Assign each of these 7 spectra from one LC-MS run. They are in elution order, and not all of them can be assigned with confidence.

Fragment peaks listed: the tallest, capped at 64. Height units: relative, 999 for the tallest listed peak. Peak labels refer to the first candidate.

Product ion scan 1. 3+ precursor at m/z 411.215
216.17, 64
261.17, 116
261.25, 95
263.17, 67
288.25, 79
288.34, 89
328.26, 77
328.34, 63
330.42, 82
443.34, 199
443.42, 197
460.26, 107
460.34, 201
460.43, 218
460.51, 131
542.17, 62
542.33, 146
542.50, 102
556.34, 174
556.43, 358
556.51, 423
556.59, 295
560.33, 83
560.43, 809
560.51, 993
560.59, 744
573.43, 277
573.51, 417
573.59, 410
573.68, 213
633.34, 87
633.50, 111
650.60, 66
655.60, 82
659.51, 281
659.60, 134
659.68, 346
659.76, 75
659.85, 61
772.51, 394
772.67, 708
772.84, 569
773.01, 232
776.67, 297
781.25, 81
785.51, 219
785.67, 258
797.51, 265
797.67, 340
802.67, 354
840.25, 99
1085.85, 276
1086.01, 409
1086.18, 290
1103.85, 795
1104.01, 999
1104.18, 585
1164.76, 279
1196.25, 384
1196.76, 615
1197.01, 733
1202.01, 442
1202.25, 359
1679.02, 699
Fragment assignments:
330.42,y5 2+
443.34,b4-NH3
460.43,b4
542.50,y4-H2O
556.59,b5-NH3
560.51,y4
573.51,b5
655.60,b6-NH3
659.68,y5
772.67,y6
1086.01,b9
1104.01,y9
Best hit: KDTDLVEFHK [highly likely]
Chemical formula: C55H86N14O18; Source protein: Oligopeptide/dipeptide ABC transporter, ATP-binding, C-terminal domain protein (TS59_0208, A0AAE2EHC8); Precursor neutral mass: 1230.623 Da

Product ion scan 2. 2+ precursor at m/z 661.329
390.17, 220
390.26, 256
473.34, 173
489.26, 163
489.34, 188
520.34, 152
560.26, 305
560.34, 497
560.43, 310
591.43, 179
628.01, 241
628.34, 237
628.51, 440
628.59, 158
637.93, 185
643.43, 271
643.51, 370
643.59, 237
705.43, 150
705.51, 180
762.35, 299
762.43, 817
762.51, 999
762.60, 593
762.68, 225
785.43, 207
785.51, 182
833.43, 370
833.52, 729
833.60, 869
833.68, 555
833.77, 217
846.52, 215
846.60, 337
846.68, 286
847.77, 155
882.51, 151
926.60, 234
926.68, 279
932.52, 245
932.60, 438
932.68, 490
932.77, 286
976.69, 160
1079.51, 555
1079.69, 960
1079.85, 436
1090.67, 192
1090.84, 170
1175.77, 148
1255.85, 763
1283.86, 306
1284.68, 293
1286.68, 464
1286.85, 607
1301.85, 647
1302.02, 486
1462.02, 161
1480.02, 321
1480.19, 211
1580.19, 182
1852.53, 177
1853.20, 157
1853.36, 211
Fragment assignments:
390.26,b3
489.34,b4
520.34,y4
560.34,b5
591.43,y5
705.51,y6
762.51,y7
785.43,b8-NH3
833.60,y8
932.68,y9
1079.69,y10
1175.77,b11
Best hit: LEM[+15.9949]VAGNAEIMK [highly likely]
Chemical formula: C55H96N14O19S2; Source protein: L-lactate dehydrogenase (ldh, P62054); Precursor neutral mass: 1320.643 Da

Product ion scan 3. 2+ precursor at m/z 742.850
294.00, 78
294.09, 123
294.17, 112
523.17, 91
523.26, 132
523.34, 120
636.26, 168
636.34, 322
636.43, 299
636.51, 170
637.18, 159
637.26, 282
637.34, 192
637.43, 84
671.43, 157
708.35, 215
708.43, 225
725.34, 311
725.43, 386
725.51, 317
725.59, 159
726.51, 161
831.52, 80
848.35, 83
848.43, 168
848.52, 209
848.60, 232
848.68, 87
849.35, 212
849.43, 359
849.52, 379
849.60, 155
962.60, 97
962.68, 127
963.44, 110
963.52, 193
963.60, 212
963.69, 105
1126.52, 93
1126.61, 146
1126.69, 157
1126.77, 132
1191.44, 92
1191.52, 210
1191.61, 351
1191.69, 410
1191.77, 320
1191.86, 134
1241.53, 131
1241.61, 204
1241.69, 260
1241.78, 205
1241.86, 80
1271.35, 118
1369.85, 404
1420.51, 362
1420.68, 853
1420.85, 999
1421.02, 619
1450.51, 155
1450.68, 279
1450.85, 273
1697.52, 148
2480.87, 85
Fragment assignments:
294.09,y2
523.26,y4
636.34,y5
831.52,b7-H2O or y7-NH3
848.60,y7
849.52,b7
962.68,b8
963.60,y8
1126.69,y9
1191.69,b10
1241.69,y10
1369.85,y11
Best hit: DKDYDLVLNDM[+15.9949]K [highly likely]
Chemical formula: C63H101N15O24S; Source protein: Deoxyribose-phosphate aldolase (deoC, Q6MSE7); Precursor neutral mass: 1483.685 Da

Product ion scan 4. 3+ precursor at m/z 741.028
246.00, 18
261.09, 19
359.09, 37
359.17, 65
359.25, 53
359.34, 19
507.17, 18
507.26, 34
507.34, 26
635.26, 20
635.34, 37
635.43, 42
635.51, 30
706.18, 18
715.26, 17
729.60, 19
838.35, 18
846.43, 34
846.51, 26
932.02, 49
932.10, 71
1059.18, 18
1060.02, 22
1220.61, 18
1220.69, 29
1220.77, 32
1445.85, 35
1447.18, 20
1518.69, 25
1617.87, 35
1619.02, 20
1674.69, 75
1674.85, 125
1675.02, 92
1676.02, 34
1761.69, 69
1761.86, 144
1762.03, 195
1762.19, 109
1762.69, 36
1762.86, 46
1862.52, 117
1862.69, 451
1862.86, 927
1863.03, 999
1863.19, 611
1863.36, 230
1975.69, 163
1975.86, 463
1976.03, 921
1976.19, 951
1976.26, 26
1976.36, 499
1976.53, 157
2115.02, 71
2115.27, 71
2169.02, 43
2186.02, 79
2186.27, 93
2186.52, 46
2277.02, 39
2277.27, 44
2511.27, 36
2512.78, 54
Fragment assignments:
246.00,b2
359.17,b3
507.26,y12 3+
932.10,y16 2+
1518.69,y12
1617.87,y13
1619.02,y13 M+1
1674.85,y14
1762.03,y15
1863.03,y16
1976.19,y17
Best hit: NMITSGVNNLYNHYPQIDK [highly likely]
Chemical formula: C97H149N27O31S; Source protein: DAK2 domain fusion YloV family protein (TS59_0528, A0AAE2JSV3); Precursor neutral mass: 2220.062 Da

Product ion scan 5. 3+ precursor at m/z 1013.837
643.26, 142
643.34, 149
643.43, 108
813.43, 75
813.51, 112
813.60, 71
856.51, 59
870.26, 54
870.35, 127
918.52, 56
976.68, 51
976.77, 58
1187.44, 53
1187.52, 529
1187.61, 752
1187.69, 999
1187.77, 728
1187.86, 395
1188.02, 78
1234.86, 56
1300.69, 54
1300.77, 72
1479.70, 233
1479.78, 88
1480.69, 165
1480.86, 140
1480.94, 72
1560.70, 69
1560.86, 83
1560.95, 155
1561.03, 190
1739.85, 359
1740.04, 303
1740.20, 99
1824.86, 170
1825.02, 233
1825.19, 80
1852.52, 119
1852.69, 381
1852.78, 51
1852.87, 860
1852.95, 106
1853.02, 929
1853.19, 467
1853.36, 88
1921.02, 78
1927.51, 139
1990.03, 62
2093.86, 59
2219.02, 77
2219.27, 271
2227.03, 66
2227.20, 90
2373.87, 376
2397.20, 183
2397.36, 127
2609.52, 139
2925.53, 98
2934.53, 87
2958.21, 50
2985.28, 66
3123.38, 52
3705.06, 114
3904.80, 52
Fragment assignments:
643.34,y6
813.51,y8
870.35,b16 2+ or b24 3+
976.77,y9
1187.69,y11
1300.77,y12
1479.70,b14
1561.03,y14
1739.85,b16
1825.02,a17
1853.02,b17
2227.20,b20
2397.20,b22
Best hit: DYTGHGIGLALHEDPYIPNYGIPNTGVR [about even]
Precursor neutral mass: 3038.489 Da

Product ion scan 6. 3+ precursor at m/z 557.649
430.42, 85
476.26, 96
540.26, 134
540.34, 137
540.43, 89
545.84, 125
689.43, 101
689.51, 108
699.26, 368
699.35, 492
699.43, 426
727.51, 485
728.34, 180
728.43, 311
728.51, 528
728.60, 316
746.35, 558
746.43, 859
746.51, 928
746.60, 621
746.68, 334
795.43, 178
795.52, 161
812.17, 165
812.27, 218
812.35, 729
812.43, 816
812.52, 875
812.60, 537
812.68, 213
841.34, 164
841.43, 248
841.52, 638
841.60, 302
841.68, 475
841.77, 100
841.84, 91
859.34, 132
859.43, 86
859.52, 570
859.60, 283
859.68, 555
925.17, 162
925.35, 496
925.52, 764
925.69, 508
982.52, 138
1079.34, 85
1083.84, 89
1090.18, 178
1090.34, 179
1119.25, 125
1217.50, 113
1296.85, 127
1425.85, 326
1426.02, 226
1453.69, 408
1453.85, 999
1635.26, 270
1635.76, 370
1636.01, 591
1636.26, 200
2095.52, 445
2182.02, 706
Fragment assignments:
430.42,y8 2+
689.51,y6
699.35,b6
746.51,y7
795.43,b7-NH3
812.52,b7
841.43,y8-H2O
859.52,y8
925.52,b8
982.52,b9
1296.85,y12-H2O
Best hit: LNEINDLLGTNLTIK [highly likely]
Chemical formula: C73H127N19O25; Source protein: Phenylalanine--tRNA ligase beta subunit (pheT, Q6MT18); Precursor neutral mass: 1669.925 Da

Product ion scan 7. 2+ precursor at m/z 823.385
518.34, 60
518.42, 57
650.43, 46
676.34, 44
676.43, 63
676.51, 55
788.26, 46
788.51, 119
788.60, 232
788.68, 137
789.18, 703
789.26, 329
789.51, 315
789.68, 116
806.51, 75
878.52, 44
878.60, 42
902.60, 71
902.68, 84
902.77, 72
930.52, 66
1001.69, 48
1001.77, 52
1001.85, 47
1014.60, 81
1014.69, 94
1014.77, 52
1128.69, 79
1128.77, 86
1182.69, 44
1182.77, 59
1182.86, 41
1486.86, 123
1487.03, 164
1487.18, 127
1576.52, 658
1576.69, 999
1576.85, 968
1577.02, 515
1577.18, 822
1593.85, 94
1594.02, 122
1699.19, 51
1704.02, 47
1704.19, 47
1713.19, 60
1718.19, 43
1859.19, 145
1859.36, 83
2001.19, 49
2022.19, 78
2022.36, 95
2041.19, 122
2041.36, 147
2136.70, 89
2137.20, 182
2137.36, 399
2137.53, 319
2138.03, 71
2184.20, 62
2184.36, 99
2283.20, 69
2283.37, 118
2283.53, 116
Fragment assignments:
518.34,y4
1128.77,b9
1182.77,y9
Best hit: DYNAQEFFINWAK [about even]
Precursor neutral mass: 1644.755 Da

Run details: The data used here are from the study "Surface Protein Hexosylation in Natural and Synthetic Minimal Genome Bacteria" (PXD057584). Species listed for the study: Mycoplasmoides genitalium G37 and Mycoplasma mycoides subsp. capri str. GM12. Sample conditions: strain: JCVI-Syn3A; material: membrane-enriched cell fraction; genotype: synthetic minimal genome; medium: SP4 medium with 3 mg/mL maltose; time: stationary phase; extract: trypsin/Lys-C digest, C18 cleanup. Digestion enzyme: trypsin. The experiment used LTQ Orbitrap Velos Pro as its mass spectrometer. Fragment tolerance: 0.5 m/z.